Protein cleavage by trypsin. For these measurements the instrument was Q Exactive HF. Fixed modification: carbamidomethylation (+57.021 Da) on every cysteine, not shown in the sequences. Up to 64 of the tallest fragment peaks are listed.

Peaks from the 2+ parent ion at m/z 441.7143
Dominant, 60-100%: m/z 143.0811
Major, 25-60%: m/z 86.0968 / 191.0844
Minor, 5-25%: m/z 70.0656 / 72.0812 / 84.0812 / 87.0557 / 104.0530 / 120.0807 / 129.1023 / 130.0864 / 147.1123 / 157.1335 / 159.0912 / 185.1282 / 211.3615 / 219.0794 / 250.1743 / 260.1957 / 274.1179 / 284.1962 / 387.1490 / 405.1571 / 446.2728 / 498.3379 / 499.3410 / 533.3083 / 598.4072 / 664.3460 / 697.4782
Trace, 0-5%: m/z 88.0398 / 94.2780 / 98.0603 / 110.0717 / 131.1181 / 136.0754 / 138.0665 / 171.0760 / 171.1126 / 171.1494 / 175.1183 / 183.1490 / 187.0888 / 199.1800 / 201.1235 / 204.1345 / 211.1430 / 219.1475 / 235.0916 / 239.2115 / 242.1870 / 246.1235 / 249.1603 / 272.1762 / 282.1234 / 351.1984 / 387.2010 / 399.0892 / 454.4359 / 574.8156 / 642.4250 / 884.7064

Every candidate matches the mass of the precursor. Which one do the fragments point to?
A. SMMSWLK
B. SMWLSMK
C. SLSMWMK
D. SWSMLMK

Result: A, SMMSWLK. Matched ions (b and y): 6 for A, 4 for B, 2 for C and 2 for D.

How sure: 95%
Fragment assignments: 84.08 is imm K-NH3, 86.10 is imm L/I, 104.05 is imm M, 129.10 is y1-H2O, 130.09 is y1-NH3, 147.11 is y1, 159.09 is imm W, 191.08 is a2, 219.08 is b2, 242.19 is y2-H2O, 246.12 is SW-CO internal, 260.20 is y2, 274.12 is SW internal, 387.15 is MSW-H2O internal, 387.20 is SWL internal, 405.16 is MSW internal, 446.27 is y3, 533.31 is y4, 664.35 is y5